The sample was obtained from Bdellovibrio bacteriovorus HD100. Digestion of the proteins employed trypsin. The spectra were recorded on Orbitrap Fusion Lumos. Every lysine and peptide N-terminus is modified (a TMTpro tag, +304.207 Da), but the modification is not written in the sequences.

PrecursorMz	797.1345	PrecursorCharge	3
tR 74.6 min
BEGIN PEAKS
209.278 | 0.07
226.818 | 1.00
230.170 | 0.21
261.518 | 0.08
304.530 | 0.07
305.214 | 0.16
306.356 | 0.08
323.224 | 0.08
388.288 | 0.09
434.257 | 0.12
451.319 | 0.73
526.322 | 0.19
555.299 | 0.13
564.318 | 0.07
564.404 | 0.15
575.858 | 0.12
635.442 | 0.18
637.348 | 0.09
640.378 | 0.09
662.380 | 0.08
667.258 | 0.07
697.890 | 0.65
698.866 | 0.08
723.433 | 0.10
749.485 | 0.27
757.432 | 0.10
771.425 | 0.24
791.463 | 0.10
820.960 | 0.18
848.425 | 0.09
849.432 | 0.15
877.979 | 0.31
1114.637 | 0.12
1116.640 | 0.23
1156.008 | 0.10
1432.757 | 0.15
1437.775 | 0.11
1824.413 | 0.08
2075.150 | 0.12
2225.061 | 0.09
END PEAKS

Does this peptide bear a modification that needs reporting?
No, nothing to report.

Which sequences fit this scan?
EKGQVEDFVNAIK
Posterior probability: 0.99

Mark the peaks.
| m/z | ion |
|---|---|
| 451.319 | y1+ |
| 697.890 | b7++ |
| 877.979 | b10++ |
| 749.485 | y4+ |
| 771.425 | b8++ |
| 526.322 | b4++ |
| 635.442 | y3+ |
| 820.960 | b9++ |
| 305.214 | intact tag |
| 564.404 | y2+ |
| 575.858 | b5++ |
| 434.257 | b1+ |
| 791.463 | p-NH3+++ |
| 640.378 | b6++ |

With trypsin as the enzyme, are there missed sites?
1 found, after K2.

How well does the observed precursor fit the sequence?
The theoretical m/z is 797.1351, which gives an error of -0.7 ppm.

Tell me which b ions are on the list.
b1, b4, b5, b6, b7, b8, b9 and b10.

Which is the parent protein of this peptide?
Putative collagenase (Bd0923, Q6MPD3), residues 543 to 555.